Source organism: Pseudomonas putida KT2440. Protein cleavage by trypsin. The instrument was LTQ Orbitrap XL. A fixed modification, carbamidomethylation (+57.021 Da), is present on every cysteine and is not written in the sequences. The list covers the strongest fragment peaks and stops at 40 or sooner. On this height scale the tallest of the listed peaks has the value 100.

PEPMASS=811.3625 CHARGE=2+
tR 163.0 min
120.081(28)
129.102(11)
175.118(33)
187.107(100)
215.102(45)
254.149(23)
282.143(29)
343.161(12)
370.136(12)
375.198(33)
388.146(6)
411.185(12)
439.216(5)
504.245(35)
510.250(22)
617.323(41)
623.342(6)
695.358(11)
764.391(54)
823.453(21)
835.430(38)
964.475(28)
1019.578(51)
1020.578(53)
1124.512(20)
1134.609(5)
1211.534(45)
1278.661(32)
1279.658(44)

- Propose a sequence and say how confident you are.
  [Gln->pyro-Glu]-QAVESCEAFLEAER (firm, 99%)

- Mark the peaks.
  120.081  F immonium
175.118  y1
254.149  a3
282.143  b3
375.198  y3
411.185  b4
504.245  y4
617.323  y5
764.391  y6
835.430  y7
964.475  y8
1124.512  y9
1211.534  y10
Likely interfering peptide: DVQGSDPVSLIAYEK, charge 2, m/z 810.91; its peaks: b2 215.102, b3 343.161, y3 439.216, y5 623.342, y7 823.453, y9 1019.578, y10 1134.609, y12 1278.661